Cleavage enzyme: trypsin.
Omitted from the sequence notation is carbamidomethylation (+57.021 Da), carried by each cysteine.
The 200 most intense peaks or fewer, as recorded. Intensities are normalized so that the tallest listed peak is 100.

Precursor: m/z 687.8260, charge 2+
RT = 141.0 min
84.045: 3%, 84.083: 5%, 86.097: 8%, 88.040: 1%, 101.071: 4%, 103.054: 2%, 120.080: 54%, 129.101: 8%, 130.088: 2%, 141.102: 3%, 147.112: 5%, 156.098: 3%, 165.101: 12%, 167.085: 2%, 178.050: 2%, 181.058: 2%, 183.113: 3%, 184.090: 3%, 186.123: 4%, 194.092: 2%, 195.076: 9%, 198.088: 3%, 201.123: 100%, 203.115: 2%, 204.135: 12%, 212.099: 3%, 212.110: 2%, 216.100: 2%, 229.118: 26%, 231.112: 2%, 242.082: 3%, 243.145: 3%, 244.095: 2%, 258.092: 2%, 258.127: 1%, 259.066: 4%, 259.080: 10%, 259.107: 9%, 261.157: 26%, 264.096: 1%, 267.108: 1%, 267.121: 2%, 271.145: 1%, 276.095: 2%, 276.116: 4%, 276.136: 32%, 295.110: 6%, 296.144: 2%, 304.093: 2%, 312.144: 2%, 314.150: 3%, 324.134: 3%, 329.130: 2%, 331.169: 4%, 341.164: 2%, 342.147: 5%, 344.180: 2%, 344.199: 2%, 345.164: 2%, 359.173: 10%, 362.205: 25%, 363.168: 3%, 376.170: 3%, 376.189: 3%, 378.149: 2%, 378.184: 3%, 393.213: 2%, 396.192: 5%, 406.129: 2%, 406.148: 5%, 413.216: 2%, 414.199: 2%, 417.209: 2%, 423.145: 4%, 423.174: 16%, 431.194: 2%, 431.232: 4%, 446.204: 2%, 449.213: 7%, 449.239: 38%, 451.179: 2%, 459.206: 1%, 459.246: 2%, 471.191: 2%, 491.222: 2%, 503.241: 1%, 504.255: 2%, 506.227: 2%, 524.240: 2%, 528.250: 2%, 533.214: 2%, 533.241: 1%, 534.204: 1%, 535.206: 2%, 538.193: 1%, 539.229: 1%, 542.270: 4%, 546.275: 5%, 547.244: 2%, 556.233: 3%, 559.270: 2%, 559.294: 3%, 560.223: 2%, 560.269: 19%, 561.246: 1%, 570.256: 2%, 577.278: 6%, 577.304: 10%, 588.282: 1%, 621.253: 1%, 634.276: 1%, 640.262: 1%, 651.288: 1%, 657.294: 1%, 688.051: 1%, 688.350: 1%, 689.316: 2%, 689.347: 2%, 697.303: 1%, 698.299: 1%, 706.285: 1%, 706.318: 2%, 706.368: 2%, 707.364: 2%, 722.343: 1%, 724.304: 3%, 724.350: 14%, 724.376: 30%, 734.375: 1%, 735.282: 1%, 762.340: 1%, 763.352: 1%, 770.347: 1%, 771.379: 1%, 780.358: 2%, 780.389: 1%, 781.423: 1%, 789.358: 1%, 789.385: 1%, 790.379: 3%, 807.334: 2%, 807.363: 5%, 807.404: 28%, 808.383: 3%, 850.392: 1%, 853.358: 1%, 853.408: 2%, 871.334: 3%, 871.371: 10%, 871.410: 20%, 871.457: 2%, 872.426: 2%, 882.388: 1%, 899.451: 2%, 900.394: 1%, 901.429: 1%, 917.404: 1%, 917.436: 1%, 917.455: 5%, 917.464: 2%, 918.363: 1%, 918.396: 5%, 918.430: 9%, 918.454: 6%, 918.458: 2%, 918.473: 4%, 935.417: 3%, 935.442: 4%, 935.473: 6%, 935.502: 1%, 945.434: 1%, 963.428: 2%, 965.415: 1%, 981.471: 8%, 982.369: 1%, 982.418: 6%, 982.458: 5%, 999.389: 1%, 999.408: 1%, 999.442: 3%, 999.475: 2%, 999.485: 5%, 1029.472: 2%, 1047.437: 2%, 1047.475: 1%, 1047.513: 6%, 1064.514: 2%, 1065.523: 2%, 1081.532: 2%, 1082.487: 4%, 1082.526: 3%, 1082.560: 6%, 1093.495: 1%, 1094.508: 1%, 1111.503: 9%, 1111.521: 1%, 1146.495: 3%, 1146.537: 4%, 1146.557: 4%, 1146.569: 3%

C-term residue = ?
Lysine, written K.

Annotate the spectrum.
Q-NH3 immonium at 84.045; K-NH3 immonium at 84.083; L/I immonium at 86.097; a1 at 88.040; Q immonium at 101.071; F immonium at 120.080; y1-H2O at 129.101; y1-NH3 at 130.088; y1 at 147.112; y2-H2O at 186.123; int. QS-H2O at 198.088; a2 at 201.123; y2 at 204.135; int. QS at 216.100; b2 at 229.118; y3-H2O at 243.145; y3 at 261.157; int. M(ox)F-CO at 267.121; int. FQ at 276.136; int. M(ox)F at 295.110; y4-H2O at 344.199; y4 at 362.205; int. FQS at 363.168; b3 at 376.189; int. FQM(ox) at 423.174; y5-H2O at 431.232; y5 at 449.239; y9-H2O 2+ at 491.222; b4 at 504.255; y6-H2O at 559.294; y6-NH3 at 560.269; y6 at 577.304; b5-NH3 at 634.276; b5 at 651.288; y7-H2O at 706.368; y7-NH3 at 707.364; y7 at 724.350; b6-H2O at 780.358; y8-CH4SO at 807.404; y8-H2O at 853.408; y8 at 871.410; y8 isotope at 872.426; y9-CH4SO at 935.473; y9-H2O at 981.471; y9-NH3 at 982.418; y9-H2O isotope at 982.458; y9 at 999.442; y10-CH4SO at 1082.526; y10 at 1146.537

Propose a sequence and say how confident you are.
DIFQM(ox)FQSTGGK
Estimated probability: 0.99

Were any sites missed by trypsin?
There are none.

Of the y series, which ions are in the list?
y1, y2, y3, y4, y5, y6, y7, y8, y9 and y10.